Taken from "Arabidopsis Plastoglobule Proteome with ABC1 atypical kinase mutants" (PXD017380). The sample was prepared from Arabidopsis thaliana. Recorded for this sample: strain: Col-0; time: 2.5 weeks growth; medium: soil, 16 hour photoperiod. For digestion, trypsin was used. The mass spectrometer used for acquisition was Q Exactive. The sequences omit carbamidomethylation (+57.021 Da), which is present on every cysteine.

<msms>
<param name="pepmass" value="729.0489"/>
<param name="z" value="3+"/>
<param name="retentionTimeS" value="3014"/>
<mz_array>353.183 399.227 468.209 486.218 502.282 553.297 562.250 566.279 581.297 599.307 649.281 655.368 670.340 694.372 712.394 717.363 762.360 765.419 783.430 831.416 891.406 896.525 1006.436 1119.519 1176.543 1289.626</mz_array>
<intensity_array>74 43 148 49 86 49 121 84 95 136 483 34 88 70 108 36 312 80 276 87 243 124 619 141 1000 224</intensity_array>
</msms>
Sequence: ELQDIIAILGLDELSE[Methyl]EDR
Confidence: 0.35
Not ruled out: ELQDIIAILGLDELSEE[Methyl]DR (0.35); ELQDIIAILGLDELSEED[Methyl]R (0.15); something else (0.15)
Source protein: ATP synthase subunit beta, chloroplastic (atpB, P19366) | Precursor neutral mass: 2184.125 Da
Interpreted peaks (top candidate):
353.183 b(3)-H2O
399.227 internal-LGLD
468.209 b(4)-H2O
486.218 b(4)
562.250 y(4)
581.297 b(5)-H2O
599.307 b(5)
649.281 y(5)
694.372 b(6)-H2O
712.394 b(6)
762.360 y(6)
765.419 b(7)-H2O
783.430 b(7)
891.406 y(7)
896.525 b(8)
1006.436 y(8)
1119.519 y(9)
1176.543 y(10)
1289.626 y(11)